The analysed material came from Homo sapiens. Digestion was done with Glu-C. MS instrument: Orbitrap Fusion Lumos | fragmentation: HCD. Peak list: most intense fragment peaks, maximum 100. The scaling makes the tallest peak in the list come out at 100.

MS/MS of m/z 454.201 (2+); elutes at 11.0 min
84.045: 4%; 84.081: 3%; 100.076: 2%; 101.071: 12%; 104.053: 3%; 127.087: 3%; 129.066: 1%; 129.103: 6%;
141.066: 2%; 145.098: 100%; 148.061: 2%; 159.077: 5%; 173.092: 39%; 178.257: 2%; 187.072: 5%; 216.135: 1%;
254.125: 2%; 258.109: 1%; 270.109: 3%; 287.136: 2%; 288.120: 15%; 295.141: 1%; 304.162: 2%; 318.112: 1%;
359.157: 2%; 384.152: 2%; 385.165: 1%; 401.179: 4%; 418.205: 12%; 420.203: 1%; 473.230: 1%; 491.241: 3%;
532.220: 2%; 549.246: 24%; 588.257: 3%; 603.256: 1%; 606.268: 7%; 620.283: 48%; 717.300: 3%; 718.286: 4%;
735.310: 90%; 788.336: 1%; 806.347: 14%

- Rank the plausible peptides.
  TADAMNRE - very high

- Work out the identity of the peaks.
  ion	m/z
immonium E-18	84.045
immonium M	104.053
a(2)	145.098
y(1)	148.061
internal-AD-28	159.077
b(2)	173.092
internal-AD	187.072
internal-ADA	258.109
b(3)-18	270.109
y(2)-17	287.136
b(3)	288.120
y(2)	304.162
internal-DAM	318.112
b(4)	359.157
y(3)-17	401.179
y(3)	418.205
internal-AMNR	473.230
y(4)-17	532.220
y(4)	549.246
y(5)-17	603.256
y(5)	620.283
y(6)-18	717.300
y(6)-17	718.286
y(6)	735.310
y(7)-18	788.336
y(7)	806.347

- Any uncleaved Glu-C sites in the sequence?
  Missed sites: 0.